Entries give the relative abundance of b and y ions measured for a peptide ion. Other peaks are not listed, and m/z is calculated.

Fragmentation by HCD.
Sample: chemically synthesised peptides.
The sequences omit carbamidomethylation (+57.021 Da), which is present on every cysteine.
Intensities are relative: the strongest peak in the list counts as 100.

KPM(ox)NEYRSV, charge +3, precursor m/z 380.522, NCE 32
118.086 8 y1
187.099 2 b3²⁺
205.118 11 y2
226.155 44 b2
262.645 2 y4²⁺
361.219 94 y3
373.190 13 b3
468.224 4 b7²⁺
487.233 21 b4
524.283 100 y4
616.276 6 b5
653.325 12 y5
767.368 4 y6

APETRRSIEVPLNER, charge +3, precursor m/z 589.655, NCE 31
169.097 7 b2
175.119 69 y1
298.140 2 b3
304.162 4 y2
314.674 37 y5²⁺
356.198 14 b6²⁺
364.208 3 y6²⁺
399.714 12 b7²⁺
418.204 6 y3
456.257 4 b8²⁺
485.272 2 y8²⁺
520.778 66 b9²⁺
531.289 8 y4
555.289 3 b5
570.312 59 b10²⁺
606.838 9 y10²⁺
618.838 4 b11²⁺
628.341 100 y5
675.380 19 b12²⁺
727.410 34 y6
732.402 25 b13²⁺
735.413 2 y12²⁺
796.923 48 b14²⁺
799.934 4 y13²⁺
848.460 4 y14²⁺
856.452 11 y7
969.536 6 y8
1056.568 5 y9

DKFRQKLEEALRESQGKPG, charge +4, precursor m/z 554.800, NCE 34
173.092 100 y2
244.129 4 b2
301.187 2 y3
358.208 2 y4
391.198 1 b3
391.207 1 y11³⁺
402.230 11 b6²⁺
458.772 14 b7²⁺
521.786 10 y10²⁺
523.293 7 b8²⁺
547.299 2 b4
586.307 6 y11²⁺
587.814 3 b9²⁺
609.334 2 y16³⁺
620.331 1 b15³⁺
623.333 3 b10²⁺
639.338 6 b16³⁺
650.828 11 y12²⁺
658.357 11 y17³⁺
675.357 2 b5
679.875 2 b11²⁺
682.036 12 b17³⁺
707.370 4 y13²⁺
757.926 2 b12²⁺
803.452 8 b6
929.992 8 b15²⁺
958.503 9 b16²⁺

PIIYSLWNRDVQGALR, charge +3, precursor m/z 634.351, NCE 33
175.119 20 y1
211.144 70 b2
288.203 8 y2
324.228 15 b3
487.292 3 b4
544.320 3 y5
572.319 4 b9²⁺
574.324 3 b5
607.823 7 y10²⁺
629.833 2 b10²⁺
643.389 6 y6
664.365 9 y11²⁺
707.881 27 y12²⁺
743.396 3 b12²⁺
758.416 6 y7
789.413 58 y13²⁺
845.955 100 y14²⁺
873.487 3 b7
902.497 25 y15²⁺

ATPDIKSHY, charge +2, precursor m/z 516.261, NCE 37
173.092 36 b2
182.081 29 y1
319.140 55 y2
324.179 9 y5²⁺
381.693 11 y6²⁺
406.172 59 y3
425.725 3 b8²⁺
430.219 100 y7²⁺
480.743 5 y8²⁺
534.267 40 y4
647.351 58 y5
762.378 62 y6
859.431 51 y7

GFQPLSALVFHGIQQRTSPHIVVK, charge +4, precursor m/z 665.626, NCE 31
147.113 11 y1
173.128 4 y3²⁺
205.097 30 b2
246.181 9 y2
294.180 2 y8³⁺
333.156 17 b3
345.250 9 y3
458.334 2 y4
533.974 2 y14³⁺
582.846 9 y10²⁺
582.997 3 y15³⁺
616.020 5 y16³⁺
627.676 2 b17³⁺
630.325 2 b6
653.714 6 y17³⁺
677.393 9 y18³⁺
706.404 28 y19³⁺
731.928 16 y13²⁺
744.099 12 y20³⁺
776.450 100 y21³⁺
800.458 13 y14²⁺
838.464 2 b23³⁺
873.992 24 y15²⁺
923.526 20 y16²⁺
980.068 8 y17²⁺
1015.587 5 y18²⁺
1059.103 17 y19²⁺
1115.645 4 y20²⁺

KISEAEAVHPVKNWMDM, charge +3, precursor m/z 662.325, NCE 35
150.058 98 y1
242.186 51 b2
265.085 83 y2
483.256 13 b9²⁺
510.736 21 y8²⁺
529.298 13 b5
579.265 23 y9²⁺
658.341 35 b6
729.378 65 b7
824.343 54 y6
828.446 100 b8
872.395 37 y15²⁺
965.505 45 b9
1020.464 91 y8
1157.523 16 y9
1161.626 19 b11

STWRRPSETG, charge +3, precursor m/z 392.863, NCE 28
177.087 17 y2
189.087 13 b2
344.188 8 b5²⁺
392.714 19 b6²⁺
436.230 20 b7²⁺
494.752 21 y8²⁺
500.752 100 b8²⁺
531.267 3 b4
545.275 8 y9²⁺
551.275 17 b9²⁺

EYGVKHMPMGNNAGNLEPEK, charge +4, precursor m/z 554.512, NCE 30
147.113 28 y1
187.108 11 y3²⁺
276.155 7 y2
350.135 5 b3
373.208 100 y3
502.251 19 y4
534.238 4 b15³⁺
537.249 7 b9²⁺
615.335 27 y5
622.781 36 b11²⁺
641.645 5 y18³⁺
679.803 98 b12²⁺
715.321 11 b13²⁺
729.378 29 y6
743.832 8 b14²⁺
786.399 75 y7
800.853 16 b15²⁺
845.397 9 b7

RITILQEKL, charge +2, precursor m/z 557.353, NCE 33
132.102 2 y1
260.197 30 y2
270.192 2 b2
299.208 5 b5²⁺
363.237 2 b6²⁺
371.240 11 b3
372.237 1 y6²⁺
389.239 7 y3
427.758 1 b7²⁺
484.324 36 b4
491.806 2 b8²⁺
517.298 3 y4
597.408 65 b5
630.382 3 y5
725.467 74 b6
743.466 2 y6
844.514 1 y7
854.509 100 b7
982.604 6 b8

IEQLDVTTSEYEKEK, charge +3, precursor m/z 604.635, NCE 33
147.113 27 y1
243.134 100 b2
276.155 26 y2
348.682 5 y5²⁺
371.193 49 b3
404.250 50 y3
413.203 3 y6²⁺
456.719 13 y7²⁺
484.277 6 b4
507.243 20 y8²⁺
533.293 31 y4
557.767 36 y9²⁺
599.304 18 b5
607.301 19 y10²⁺
664.814 26 y11²⁺
696.356 51 y5
698.372 6 b6
721.357 31 y12²⁺
785.386 9 y13²⁺
799.420 2 b7
825.399 28 y6
833.396 2 b14²⁺
849.907 12 y14²⁺
912.431 69 y7
1013.479 69 y8
1114.526 91 y9
1116.542 4 b10
1213.595 21 y10
1328.622 37 y11
1441.706 15 y12

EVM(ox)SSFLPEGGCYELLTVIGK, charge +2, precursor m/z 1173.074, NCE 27
147.113 1 y1
204.134 10 y2
229.118 1 b2
317.218 14 y3
376.154 11 b3
416.287 6 y4
463.186 4 b4
517.334 11 y5
550.218 5 b5
630.419 6 y6
697.286 10 b6
743.503 3 y7
768.392 7 y14²⁺
810.370 23 b7
824.934 4 y15²⁺
872.545 2 y8
1035.609 2 y9
1036.466 1 b9
1195.639 1 y10
1252.661 3 y11
1309.682 8 y12
1438.725 3 y13
1535.777 100 y14
1648.861 12 y15
1795.930 4 y16
1882.962 1 y17